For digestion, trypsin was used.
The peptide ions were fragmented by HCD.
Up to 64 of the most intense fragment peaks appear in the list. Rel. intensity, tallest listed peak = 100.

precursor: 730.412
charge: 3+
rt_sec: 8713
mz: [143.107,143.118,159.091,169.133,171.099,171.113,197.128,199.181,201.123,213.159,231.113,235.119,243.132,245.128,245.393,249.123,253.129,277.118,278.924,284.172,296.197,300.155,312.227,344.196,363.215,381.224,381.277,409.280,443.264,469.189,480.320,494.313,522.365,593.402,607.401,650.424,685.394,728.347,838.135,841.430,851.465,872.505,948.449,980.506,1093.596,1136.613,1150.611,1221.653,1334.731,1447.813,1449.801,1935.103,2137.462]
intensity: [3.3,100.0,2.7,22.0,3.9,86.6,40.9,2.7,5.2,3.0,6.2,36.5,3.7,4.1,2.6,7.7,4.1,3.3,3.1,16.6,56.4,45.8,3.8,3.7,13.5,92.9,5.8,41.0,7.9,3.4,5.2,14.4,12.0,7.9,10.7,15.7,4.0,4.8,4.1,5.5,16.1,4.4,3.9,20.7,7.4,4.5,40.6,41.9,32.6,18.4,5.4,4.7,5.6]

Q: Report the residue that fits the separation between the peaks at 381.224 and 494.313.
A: The peaks are 113.089 apart, matching leucine or isoleucine (L/I) with residue mass 113.084.

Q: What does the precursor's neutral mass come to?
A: Neutral mass: 2188.214 Da; formula: (m/z − 1.00728) × 3.

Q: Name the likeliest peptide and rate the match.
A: GLEFPVVILAGLEEDLLPHK
Est. probability: 0.99

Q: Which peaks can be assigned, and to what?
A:
mz,ion
143.12,a2
169.13,internal PV-CO
171.11,b2
197.13,internal PV
213.16,internal VI
235.12,internal PH
245.13,internal FP
249.12,internal EF-CO
277.12,internal EF
284.17,y2
296.20,internal PVV
300.16,b3
312.23,internal VVI
344.20,internal FPV
363.22,y3-H2O
381.22,y3
409.28,internal PVVI
443.26,internal FPVV
494.31,y4
522.37,internal PVVIL
593.40,internal PVVILA
607.40,y5
851.47,y7
980.51,y8
1093.60,y9
1150.61,y10
1221.65,y11
1334.73,y12
1447.81,y13
1449.80,b14-H2O

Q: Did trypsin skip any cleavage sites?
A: It has none.

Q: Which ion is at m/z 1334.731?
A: m/z: 1334.731 | Ion: y12 | Description: the last 12 residues (LAGLEEDLLPHK), charge 1+